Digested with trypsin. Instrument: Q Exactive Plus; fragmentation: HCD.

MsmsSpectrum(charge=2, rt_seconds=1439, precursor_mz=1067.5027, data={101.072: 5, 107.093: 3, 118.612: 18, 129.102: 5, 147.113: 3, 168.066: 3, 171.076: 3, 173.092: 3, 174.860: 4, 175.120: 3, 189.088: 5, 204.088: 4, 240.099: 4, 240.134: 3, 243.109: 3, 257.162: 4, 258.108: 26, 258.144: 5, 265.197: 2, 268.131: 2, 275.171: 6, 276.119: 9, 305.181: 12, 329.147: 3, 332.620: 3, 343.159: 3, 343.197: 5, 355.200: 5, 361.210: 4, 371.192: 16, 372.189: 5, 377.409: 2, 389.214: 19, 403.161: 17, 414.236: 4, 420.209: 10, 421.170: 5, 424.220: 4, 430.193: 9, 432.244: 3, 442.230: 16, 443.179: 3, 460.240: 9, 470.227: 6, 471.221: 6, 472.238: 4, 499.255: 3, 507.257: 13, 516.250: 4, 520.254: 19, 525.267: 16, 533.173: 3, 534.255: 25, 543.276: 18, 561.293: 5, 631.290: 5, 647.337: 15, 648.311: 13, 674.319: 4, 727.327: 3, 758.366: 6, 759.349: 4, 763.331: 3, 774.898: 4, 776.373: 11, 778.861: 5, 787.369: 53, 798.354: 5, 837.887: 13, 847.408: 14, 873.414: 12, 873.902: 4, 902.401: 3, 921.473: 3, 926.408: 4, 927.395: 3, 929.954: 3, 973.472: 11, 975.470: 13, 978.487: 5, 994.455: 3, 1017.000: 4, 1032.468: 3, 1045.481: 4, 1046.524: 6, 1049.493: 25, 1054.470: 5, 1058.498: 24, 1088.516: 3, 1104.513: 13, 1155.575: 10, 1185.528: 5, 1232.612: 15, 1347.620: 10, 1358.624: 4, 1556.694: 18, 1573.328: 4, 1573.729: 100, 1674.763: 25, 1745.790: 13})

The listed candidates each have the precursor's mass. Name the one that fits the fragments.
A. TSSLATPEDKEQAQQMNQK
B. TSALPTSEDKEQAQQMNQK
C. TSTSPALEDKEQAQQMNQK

Answer: A

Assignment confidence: firm
Peak labels:
  147.113 y1+
  275.171 y2+
  389.214 y3+
  520.254 y4+
  648.311 y5+
  776.373 y6+
  847.408 y7+
  975.470 y8+
  1104.513 y9+
  1232.612 y10+
  1347.620 y11+
  674.319 y11++
  1573.729 y13+
  1674.763 y14+
  837.887 y14++
  929.954 y16++
  973.472 y17++
  1017.000 y18++
  189.088 b2+
  276.119 b3+
  460.240 b5+
  561.293 b6+
  787.369 b8+
  902.401 b9+
  1358.624 b13+
  1745.790 b16+
  873.414 b16++
  994.455 b18++
  129.102 y1-H2O+
  257.162 y2-H2O+
  258.144 y2-NH3+
  372.189 y3-NH3+
  631.290 y5-NH3+
  759.349 y6-NH3+
  1556.694 y13-NH3+
  778.861 y13-NH3++
  171.076 b2-H2O+
  258.108 b3-H2O+
  371.192 b4-H2O+
  442.230 b5-H2O+
  543.276 b6-H2O+
  432.244 a5+
  1058.498 prec-H2O++
  173.092 int AT
  243.109 int NQ
  329.147 int EQA
  443.179 int TPED
  470.227 int PEDK
  727.327 int PEDKEQ
  101.072 Q immonium